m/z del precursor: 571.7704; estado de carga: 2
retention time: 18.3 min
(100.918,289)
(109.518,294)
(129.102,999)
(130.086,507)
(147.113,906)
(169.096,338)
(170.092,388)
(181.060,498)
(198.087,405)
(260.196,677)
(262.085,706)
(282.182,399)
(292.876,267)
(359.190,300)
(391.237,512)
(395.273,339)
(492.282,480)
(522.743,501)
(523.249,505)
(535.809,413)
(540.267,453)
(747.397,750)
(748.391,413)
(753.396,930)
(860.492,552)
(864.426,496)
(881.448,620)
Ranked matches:
  NM(+15.99)QNFTMLK - near certain, 99%
Elemental formula: C48H79N13O15S2
Calculated mass: 1141.5260 Da
Matched intensity: 52%
Bonds covered: 6 of 8
Species: Eubacterium maltosivorans
Observed mass: 1141.526 Da
Fragment assignments: y1-H2O at 129.102, y6 at 753.396, y1 at 147.113, b2 at 262.085, y2 at 260.196, y7 at 881.448, y3 at 391.237, y1-NH3 at 130.086, y7-NH3 at 864.426, y4 at 492.282, b2-CH4SO at 198.087

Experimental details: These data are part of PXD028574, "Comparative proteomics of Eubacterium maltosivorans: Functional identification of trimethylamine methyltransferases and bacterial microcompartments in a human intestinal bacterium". The sample comes from Eubacterium maltosivorans. Sample details: material: cells; medium: basal medium with 2.5 g/L peptone and 2.5 g/L yeast extract; time: late exponential phase. Digestion was done with trypsin. Measured on Orbitrap Exploris 480 (HCD).